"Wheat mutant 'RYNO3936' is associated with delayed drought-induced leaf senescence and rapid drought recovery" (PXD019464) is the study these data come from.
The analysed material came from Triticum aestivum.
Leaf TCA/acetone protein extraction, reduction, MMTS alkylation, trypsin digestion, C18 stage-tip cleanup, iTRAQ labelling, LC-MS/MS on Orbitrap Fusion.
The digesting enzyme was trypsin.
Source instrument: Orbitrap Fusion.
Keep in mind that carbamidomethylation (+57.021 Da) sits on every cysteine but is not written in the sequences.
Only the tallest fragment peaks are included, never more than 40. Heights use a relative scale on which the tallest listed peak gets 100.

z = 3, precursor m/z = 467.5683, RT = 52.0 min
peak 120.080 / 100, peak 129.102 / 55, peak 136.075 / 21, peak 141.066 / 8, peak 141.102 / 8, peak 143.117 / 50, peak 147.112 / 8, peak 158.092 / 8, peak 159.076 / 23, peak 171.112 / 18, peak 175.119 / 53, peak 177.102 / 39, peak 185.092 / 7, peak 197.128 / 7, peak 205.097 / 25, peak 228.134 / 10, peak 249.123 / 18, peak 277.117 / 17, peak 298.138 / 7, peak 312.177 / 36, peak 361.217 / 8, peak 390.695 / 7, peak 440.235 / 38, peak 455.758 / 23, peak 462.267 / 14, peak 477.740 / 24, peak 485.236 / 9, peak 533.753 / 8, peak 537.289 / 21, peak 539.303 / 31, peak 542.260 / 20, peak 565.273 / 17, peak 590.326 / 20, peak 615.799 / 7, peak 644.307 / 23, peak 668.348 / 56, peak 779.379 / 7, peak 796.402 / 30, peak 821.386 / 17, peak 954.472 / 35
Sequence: LGFEGTQEVQHR
ID confidence: 99%
Formula: C60H93N19O20
Monoisotopic mass: 1399.6844 Da
Mass error: -1.0 ppm
Explained intensity: 74%
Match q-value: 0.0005
Peaks accounted for:
| m/z | ion |
|---|---|
| 120.08 | imm F |
| 141.07 | internal GT-H2O |
| 143.12 | a2 |
| 158.09 | y1-NH3 |
| 159.08 | internal GT |
| 171.11 | b2 |
| 175.12 | y1 |
| 177.10 | internal GF-CO |
| 205.10 | internal GF |
| 228.13 | internal VQ |
| 249.12 | internal FE-CO |
| 277.12 | internal FE |
| 312.18 | y2 |
| 440.24 | y3 |
| 477.74 | y8++ |
| 485.24 | internal QEVQ |
| 533.75 | y9-NH3++ |
| 539.30 | y4 |
| 542.26 | y9++ |
| 615.80 | y10++ |
| 644.31 | y11++ |
| 668.35 | y5 |
| 779.38 | y6-NH3 |
| 796.40 | y6 |
| 954.47 | y8 |